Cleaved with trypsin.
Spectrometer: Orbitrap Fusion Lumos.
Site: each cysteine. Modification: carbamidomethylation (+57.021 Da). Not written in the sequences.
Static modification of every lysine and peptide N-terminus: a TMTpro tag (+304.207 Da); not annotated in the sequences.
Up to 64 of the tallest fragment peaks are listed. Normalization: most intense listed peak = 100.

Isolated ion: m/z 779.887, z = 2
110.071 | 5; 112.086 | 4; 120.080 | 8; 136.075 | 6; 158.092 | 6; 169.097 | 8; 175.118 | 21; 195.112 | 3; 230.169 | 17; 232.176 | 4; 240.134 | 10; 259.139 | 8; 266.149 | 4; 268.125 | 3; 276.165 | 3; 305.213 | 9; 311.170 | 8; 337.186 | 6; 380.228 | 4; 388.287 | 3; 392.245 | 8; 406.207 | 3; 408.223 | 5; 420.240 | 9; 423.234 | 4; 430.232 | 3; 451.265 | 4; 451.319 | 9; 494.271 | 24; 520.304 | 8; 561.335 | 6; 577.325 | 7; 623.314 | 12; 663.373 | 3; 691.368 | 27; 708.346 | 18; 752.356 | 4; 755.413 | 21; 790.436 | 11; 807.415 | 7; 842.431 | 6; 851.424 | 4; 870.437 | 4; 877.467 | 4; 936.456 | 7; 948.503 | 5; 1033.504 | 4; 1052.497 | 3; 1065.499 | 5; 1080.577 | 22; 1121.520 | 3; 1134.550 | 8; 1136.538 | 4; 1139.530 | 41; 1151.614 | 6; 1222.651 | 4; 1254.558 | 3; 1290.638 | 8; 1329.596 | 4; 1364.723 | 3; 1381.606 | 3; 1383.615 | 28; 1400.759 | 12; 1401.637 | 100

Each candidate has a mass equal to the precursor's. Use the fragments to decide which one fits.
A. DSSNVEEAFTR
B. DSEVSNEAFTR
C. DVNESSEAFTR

The answer is A, DSSNVEEAFTR.

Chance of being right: 0.99
Ion assignments: {"112.086": "imm R-NH3", "120.080": "imm F", "158.092": "y_1-NH3", "175.118": "y_1", "259.139": "y_2-NH3", "276.165": "y_2", "305.213": "tag ion", "392.245": "a_1", "406.207": "y_3-NH3", "420.240": "b_1", "423.234": "y_3", "494.271": "y_4", "623.314": "y_5", "708.346": "b_4", "752.356": "y_6", "807.415": "b_5", "851.424": "y_7", "936.456": "b_6", "1052.497": "y_9", "1065.499": "b_7", "1121.520": "y_10-H2O", "1136.538": "b_8", "1139.530": "y_10"}